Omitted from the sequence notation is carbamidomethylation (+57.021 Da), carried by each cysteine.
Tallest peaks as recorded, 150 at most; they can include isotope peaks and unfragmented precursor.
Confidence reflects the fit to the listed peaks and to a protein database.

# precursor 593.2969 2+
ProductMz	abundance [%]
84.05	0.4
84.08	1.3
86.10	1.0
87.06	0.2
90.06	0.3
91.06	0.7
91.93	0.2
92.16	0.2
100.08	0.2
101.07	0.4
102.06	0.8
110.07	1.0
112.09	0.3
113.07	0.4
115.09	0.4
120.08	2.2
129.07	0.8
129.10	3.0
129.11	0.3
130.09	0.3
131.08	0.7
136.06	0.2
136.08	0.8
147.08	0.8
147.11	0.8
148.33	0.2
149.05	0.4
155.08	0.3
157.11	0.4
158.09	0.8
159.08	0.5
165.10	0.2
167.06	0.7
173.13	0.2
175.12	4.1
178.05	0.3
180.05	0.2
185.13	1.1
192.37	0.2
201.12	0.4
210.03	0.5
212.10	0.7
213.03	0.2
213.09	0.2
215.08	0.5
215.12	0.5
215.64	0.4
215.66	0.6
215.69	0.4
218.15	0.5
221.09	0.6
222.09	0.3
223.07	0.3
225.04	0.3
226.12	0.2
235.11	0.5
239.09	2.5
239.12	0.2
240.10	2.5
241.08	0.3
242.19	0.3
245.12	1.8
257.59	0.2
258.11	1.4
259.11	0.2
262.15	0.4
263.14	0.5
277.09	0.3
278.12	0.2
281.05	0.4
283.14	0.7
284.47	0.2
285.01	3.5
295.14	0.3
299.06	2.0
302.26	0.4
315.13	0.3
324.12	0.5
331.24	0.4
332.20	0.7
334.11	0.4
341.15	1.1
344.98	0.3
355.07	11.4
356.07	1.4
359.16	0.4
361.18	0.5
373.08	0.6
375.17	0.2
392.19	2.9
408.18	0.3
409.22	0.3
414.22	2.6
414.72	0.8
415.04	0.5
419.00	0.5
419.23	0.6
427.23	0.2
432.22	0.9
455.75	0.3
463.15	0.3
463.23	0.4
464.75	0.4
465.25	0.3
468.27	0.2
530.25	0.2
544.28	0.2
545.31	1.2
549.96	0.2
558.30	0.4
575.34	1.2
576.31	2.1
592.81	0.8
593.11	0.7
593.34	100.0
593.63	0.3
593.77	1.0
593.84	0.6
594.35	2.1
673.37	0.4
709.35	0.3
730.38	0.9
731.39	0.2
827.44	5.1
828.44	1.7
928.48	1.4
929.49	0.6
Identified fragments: 175.12: y1 | 361.18: y3 | 432.22: y4 | 545.31: y5 | 673.37: y6 | 730.38: y7 | 827.44: y8 | 414.22: y8++ | 928.48: y9 | 464.75: y9++ | 258.11: b2 | 359.16: b3 | 157.11: y1-H2O | 158.09: y1-NH3 | 455.75: y9-H2O++ | 241.08: b2-NH3 | 341.15: b3-H2O | 102.06: a1 | 283.14: int PGQ | 84.05: immonium E-H2O | 86.10: immonium L/I | 101.07: immonium Q | 112.09: immonium R-NH3 | 129.11: immonium R | 259.11: b2 iso1 | 414.72: y8++ iso1 | 465.25: y9++ iso1 | 828.44: y8 iso1 | 929.49: y9 iso1
Ranked matches:
1. EQTPGQLAGER - 0.99
Elemental formula: C48H80N16O19 | Monoisotopic mass: 1184.5786 Da | Mass error: +0.6 ppm | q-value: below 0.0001 | Species: Ectocarpus siliculosus | Precursor neutral mass: 1184.579 Da | Stretches of unproven order: E1-Q2, G9-E10

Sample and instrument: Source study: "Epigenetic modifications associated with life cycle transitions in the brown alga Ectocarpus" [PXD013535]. The sample originates from Ectocarpus siliculosus. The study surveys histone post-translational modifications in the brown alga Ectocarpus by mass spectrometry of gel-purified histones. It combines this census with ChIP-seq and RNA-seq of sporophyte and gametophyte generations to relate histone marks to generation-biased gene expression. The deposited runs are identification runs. Protease used: trypsin. Run on Q Exactive HF-X, fragmented with HCD.